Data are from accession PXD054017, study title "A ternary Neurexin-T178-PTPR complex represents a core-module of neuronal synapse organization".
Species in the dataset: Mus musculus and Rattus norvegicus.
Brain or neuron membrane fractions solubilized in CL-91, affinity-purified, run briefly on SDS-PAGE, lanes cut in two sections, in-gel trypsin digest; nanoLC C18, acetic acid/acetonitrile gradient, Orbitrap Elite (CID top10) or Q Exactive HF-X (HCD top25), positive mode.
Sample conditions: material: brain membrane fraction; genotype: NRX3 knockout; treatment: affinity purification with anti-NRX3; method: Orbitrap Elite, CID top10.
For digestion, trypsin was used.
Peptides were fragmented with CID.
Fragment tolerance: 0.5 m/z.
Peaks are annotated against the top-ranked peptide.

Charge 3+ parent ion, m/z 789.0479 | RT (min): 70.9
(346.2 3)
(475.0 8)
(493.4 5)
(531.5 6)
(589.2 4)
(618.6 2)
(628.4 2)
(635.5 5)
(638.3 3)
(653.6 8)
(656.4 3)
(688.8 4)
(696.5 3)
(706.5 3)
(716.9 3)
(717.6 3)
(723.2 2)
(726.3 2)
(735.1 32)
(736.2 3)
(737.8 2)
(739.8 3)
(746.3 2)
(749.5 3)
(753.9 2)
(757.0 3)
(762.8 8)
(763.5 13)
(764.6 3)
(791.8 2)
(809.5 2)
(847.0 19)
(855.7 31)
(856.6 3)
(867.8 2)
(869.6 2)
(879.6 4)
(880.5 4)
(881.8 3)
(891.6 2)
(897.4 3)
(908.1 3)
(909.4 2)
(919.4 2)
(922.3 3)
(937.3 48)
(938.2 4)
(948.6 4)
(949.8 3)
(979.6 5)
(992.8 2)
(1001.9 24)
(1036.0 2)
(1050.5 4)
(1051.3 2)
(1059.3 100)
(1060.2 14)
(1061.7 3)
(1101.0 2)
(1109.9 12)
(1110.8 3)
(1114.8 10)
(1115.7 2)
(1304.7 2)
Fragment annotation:
- 346.2: b3-18
- 475.0: y9^2
- 493.4: b4
- 531.5: y10^2
- 589.2: y11^2
- 635.5: y5
- 638.3: b5-18
- 656.4: b5
- 735.1: y13^2
- 763.5: y7
- 764.6: y7 M+1
- 791.8: y14^2
- 855.7: y15^2
- 880.5: b7-17
- 891.6: y8
- 897.4: b7
- 937.3: y16^2
- 948.6: y9
- 1001.9: y17^2
- 1059.3: y18^2
- 1061.7: y10
- 1109.9: y19^2
- 1304.7: b10
Hits:
* FTDEYQLYEDIGKGAFS[Formyl]VVR - 0.80